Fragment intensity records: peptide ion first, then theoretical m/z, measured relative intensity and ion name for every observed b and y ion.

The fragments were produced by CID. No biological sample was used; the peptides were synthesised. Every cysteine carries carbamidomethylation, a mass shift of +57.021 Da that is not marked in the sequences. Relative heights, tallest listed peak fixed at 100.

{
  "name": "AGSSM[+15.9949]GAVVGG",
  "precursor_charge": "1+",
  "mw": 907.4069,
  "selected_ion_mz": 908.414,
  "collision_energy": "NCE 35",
  "data": [[450.165, 3, "b5"], [507.187, 3, "b6"], [578.224, 5, "b7"], [606.292, 5, "y7"], [677.292, 41, "b8"], [693.324, 3, "y8"], [776.361, 100, "b9"], [780.356, 3, "y9"], [833.382, 25, "b10"], [837.377, 2, "y10"]]
}

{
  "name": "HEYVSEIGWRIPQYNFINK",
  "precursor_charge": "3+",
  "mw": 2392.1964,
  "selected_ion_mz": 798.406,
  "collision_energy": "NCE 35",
  "data": [[261.156, 3, "y2"], [267.109, 4, "b2"], [373.161, 1, "b6 2+"], [374.240, 2, "y3"], [430.172, 4, "b3"], [458.214, 3, "b8 2+"], [512.267, 2, "y8 2+"], [521.308, 3, "y4"], [529.241, 6, "b4"], [551.254, 1, "b9 2+"], [568.809, 1, "y9 2+"], [616.273, 4, "b5"], [629.304, 14, "b10 2+"], [635.351, 4, "y5"], [646.859, 4, "y10 2+"], [685.846, 12, "b11 2+"], [734.373, 22, "b12 2+"], [739.899, 10, "y11 2+"], [745.315, 16, "b6"], [768.410, 14, "y12 2+"], [824.952, 23, "y13 2+"], [858.399, 7, "b7"], [879.934, 9, "b14 2+"], [889.473, 6, "y14 2+"], [915.421, 5, "b8"], [926.473, 5, "y7"], [932.989, 18, "y15 2+"], [936.955, 9, "b15 2+"], [982.523, 25, "y16 2+"], [1010.489, 23, "b16 2+"], [1023.526, 17, "y8"], [1064.055, 100, "y17 2+"], [1067.031, 26, "b17 2+"], [1101.500, 3, "b9"], [1124.053, 9, "b18 2+"], [1128.576, 45, "y18 2+"], [1136.610, 4, "y9"], [1370.685, 3, "b11"]]
}

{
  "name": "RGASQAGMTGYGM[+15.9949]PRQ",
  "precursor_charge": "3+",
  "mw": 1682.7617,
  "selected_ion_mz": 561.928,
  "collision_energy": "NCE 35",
  "data": [[274.136, 1, "y4 2+"], [285.167, 2, "b3"], [286.151, 1, "b6 2+"], [303.178, 2, "y2"], [314.662, 1, "b7 2+"], [372.199, 1, "b4"], [380.182, 7, "b8 2+"], [384.179, 12, "y6 2+"], [400.230, 59, "y3"], [412.690, 24, "y7 2+"], [430.706, 37, "b9 2+"], [459.217, 14, "b10 2+"], [463.213, 23, "y8 2+"], [500.258, 6, "b5"], [528.734, 9, "y9 2+"], [540.748, 77, "b11 2+"], [547.266, 22, "y4"], [569.259, 2, "b12 2+"], [571.295, 4, "b6"], [592.763, 1, "y11 2+"], [604.287, 59, "y5"], [628.316, 16, "b7"], [642.777, 100, "b13 2+"], [691.303, 3, "b14 2+"], [700.308, 2, "y13 2+"], [735.827, 5, "y14 2+"], [759.357, 14, "b8"], [764.338, 2, "y15 2+"], [767.350, 26, "y6"], [769.354, 46, "b15 2+"], [824.372, 28, "y7"], [860.404, 11, "b9"], [917.426, 8, "b10"], [925.420, 7, "y8"], [1080.489, 2, "b11"]]
}

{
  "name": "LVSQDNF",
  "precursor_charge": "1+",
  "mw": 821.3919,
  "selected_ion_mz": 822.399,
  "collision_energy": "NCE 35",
  "data": [[280.129, 1, "y2"], [300.192, 1, "b3"], [395.156, 8, "y3"], [428.250, 13, "b4"], [523.215, 16, "y4"], [543.277, 36, "b5"], [610.247, 100, "y5"], [657.320, 53, "b6"], [709.315, 2, "y6"]]
}

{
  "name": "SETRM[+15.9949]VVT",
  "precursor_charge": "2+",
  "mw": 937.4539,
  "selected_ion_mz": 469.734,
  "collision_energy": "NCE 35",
  "data": [[217.082, 4, "b2"], [219.134, 5, "y2"], [360.671, 9, "b6 2+"], [410.205, 100, "b7 2+"], [426.218, 3, "y7 2+"], [621.339, 2, "y5"], [720.334, 14, "b6"], [722.387, 6, "y6"], [819.403, 33, "b7"]]
}

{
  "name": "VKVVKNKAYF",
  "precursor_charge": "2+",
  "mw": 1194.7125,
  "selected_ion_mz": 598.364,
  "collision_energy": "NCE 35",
  "data": [[228.171, 16, "b2"], [327.239, 12, "b3"], [329.150, 16, "y2"], [400.187, 3, "y3"], [426.307, 9, "b4"], [434.292, 6, "b8 2+"], [484.782, 19, "y8 2+"], [515.824, 100, "b9 2+"], [528.282, 9, "y4"], [548.829, 34, "y9 2+"], [554.402, 12, "b5"], [642.325, 19, "y5"], [770.420, 28, "y6"], [796.540, 12, "b7"], [867.577, 22, "b8"], [869.488, 38, "y7"], [968.556, 69, "y8"], [1030.641, 6, "b9"]]
}